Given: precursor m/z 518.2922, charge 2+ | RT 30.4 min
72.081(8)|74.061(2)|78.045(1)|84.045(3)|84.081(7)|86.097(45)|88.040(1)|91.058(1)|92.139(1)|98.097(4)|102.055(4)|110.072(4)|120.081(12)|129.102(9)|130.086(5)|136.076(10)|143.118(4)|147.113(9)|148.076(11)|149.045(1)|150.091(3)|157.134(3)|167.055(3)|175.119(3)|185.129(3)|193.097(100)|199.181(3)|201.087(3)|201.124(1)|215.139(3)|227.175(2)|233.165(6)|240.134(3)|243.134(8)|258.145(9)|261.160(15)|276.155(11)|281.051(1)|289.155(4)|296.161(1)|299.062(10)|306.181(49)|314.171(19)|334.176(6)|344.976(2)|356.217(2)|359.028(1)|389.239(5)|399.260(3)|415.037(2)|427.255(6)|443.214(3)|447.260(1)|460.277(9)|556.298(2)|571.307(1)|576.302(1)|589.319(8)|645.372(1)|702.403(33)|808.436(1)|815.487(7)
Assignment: (+57.02)-YIIEAIEK, 90%
Chemical formula: C48H78N10O15
Theoretical neutral mass: 1034.5648 Da
Precursor error: +4.9 ppm
Share of listed intensity explained: 77%
Bond coverage: 7 of 7
Protein: Enolase (eno, F4LQU7)
Position in protein: 221-228
Taxon: Tepidanaerobacter acetatoxydans
Neutral mass: 1034.570 Da
Fragment annotation: 147.113: y1; 276.155: y2; 389.239: y3; 460.277: y4; 589.319: y5; 702.403: y6; 815.487: y7; 334.176: b2; 447.260: b3; 576.302: b4; 129.102: y1-H2O; 130.086: y1-NH3; 258.145: y2-H2O; 571.307: y5-H2O; 193.097: a1; 306.181: a2; 157.134: AI-CO internal; 185.129: AI internal; 199.181: II-CO internal; 201.087: EA internal; 215.139: IE-CO internal; 227.175: II internal; 243.134: IE internal; 296.161: IEA-H2O internal; 314.171: IEA internal; 356.217: IIE internal; 427.255: IIEA internal; 443.214: EAIE internal; 84.045: imm E-H2O; 84.081: imm K-NH3; 86.097: imm L/I; 102.055: imm E; 136.076: imm Y

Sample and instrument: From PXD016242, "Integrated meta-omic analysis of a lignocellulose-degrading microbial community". Experimental condition: organism: SEM1b microbial consortium (Ruminiclostridium thermocellum, Coprothermobacter proteolyticus, Methanothermobacter thermautotrophicus and others); material: cells from culture; medium: spruce cellulose medium; time: 38 h. The sample was digested using trypsin. Instrument and fragmentation method: Q Exactive, HCD.